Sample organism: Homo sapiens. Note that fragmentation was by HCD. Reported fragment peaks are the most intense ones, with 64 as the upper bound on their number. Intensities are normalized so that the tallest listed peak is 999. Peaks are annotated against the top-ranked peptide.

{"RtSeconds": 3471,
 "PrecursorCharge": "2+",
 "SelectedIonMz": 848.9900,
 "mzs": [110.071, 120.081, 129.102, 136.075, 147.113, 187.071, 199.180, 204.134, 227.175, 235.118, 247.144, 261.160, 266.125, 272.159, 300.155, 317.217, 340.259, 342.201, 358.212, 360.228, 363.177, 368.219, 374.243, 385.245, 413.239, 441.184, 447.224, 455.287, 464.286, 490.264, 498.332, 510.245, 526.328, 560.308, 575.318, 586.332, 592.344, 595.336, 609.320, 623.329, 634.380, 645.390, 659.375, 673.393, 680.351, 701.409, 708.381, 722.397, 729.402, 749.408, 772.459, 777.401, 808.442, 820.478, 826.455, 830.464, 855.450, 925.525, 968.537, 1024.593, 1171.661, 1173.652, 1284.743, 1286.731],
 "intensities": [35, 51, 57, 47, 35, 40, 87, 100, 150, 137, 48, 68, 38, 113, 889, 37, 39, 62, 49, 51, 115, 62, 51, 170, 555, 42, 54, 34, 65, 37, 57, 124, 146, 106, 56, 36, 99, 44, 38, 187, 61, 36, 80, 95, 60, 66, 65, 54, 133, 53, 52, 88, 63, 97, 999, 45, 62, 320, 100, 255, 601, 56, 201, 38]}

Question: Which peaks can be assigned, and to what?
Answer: y1 +K 147.113; y2 +G 204.134; y3 +I 317.217; y4 +F 464.286; y5 +Q 592.344; y6 +H 729.402; y7 +P 826.455; y8 +V 925.525; y9 +V 1024.593; y10 +F 1171.661; y10^2+ 586.332; y11 +I 1284.743; b2 +AD 187.071; b3 +I 300.155; b4 +L 413.239; b5 +I 526.328; b6 +F 673.393; b7 +V 772.459; y1-H2O 129.102; y5-NH3 575.318; a3 272.159; a4 385.245; int IL-CO 199.180; int IL 227.175; int PH 235.118; int FV 247.144; int IF 261.160; int HQ 266.125; int ILI 340.259; int DIL 342.201; int IFV 360.228; int PHQ 363.177; int LIF 374.243; int DILI 455.287; int PHQF 510.245; int PHQFI 623.329; int PHQFIG 680.351; imm(H) 110.071; imm(F) 120.081

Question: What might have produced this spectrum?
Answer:
1. ADILIFVVPHQFIGK (prob. 99%)

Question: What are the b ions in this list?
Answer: b2, b3, b4, b5, b6 and b7.

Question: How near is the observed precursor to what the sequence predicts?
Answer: The mass error is -3.4 ppm, as the calculated m/z is 848.9929.